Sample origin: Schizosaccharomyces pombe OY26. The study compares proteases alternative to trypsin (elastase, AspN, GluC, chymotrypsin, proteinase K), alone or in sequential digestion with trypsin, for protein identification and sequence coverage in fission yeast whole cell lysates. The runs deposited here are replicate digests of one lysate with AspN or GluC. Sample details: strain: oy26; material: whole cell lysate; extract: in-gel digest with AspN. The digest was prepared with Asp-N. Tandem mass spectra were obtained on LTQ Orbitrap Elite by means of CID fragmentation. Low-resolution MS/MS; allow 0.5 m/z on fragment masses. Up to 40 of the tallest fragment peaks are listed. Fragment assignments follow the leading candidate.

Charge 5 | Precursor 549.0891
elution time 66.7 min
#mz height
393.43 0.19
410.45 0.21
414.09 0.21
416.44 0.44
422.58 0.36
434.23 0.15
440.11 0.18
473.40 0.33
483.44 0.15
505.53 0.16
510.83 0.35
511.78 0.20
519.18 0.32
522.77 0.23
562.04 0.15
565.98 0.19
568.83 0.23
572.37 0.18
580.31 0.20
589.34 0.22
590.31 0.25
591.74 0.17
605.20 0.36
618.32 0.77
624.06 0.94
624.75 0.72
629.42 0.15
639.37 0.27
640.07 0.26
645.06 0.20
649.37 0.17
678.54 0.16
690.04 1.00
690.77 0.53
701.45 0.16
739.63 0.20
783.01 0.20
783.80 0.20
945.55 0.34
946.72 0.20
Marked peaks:
473.40  y_4
572.37  y_5
701.45  y_6
945.55  y_8
565.98  y_10(2+)
639.37  y_11(2+)
690.04  y_12(2+)
739.63  y_13(2+)
783.01  y_14(2+)
678.54  y_18(3+)
589.34  b_10(2+)
590.31  b_5-18
946.72  y_8 M+1
Assignment: DNLKHTYPAHSVTFGKPFEVNRLA
Estimated confidence: very strong, 99%
PTMs: none | Molecular formula: C125H189N35O35 | Precursor error: +0.2 ppm | Intensity explained: 31% | Protein match: Phenylalanine--tRNA ligase beta subunit (frs1, O42849) | Observed mass: 2740.409 Da | Residues the ladder does not order: D1-T6, Y7-H10, G15-K16, P17-F18, N21-A24